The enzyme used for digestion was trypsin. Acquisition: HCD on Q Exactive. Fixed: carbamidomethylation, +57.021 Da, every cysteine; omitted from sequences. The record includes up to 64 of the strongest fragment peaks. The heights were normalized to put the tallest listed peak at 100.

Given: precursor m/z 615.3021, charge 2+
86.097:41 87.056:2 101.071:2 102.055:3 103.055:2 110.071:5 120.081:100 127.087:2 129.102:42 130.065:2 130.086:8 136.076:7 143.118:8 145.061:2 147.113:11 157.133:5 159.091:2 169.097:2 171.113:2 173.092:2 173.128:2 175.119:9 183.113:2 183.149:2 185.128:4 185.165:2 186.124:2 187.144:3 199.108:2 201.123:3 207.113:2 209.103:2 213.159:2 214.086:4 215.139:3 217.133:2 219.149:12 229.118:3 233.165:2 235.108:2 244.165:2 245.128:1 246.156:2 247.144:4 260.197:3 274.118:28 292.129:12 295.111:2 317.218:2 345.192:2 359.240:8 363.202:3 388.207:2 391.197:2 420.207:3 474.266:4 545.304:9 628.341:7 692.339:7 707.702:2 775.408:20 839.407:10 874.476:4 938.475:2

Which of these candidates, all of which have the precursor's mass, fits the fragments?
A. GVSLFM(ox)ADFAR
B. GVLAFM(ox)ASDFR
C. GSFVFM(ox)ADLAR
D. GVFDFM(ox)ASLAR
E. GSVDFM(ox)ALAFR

Answer: C, GSFVFM(ox)ADLAR. Matches (b and y ions) = 2 for A, 1 for B, 12 for C, 3 for D and 2 for E.

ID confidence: 99%
Fragment assignments: 86.10 is imm(L/I) | 120.08 is imm(F) | 145.06 is b2 | 157.13 is int(LA-CO) | 175.12 is y1 | 185.13 is int(LA) | 201.12 is int(DL-CO) | 207.11 is int(SF-CO) | 219.15 is int(FV-CO) | 229.12 is int(DL) | 235.11 is int(SF) | 246.16 is y2 | 247.14 is int(FV) | 274.12 is b3-H2O | 292.13 is b3 | 295.11 is int(FM(ox)) | 359.24 is y3 | 363.20 is a4 | 388.21 is y7-CH4SO++ | 391.20 is b4 | 420.21 is y7++ | 474.27 is y4 | 545.30 is y5 | 628.34 is y6-CH4SO | 692.34 is y6 | 775.41 is y7-CH4SO | 839.41 is y7 | 874.48 is y8-CH4SO | 938.48 is y8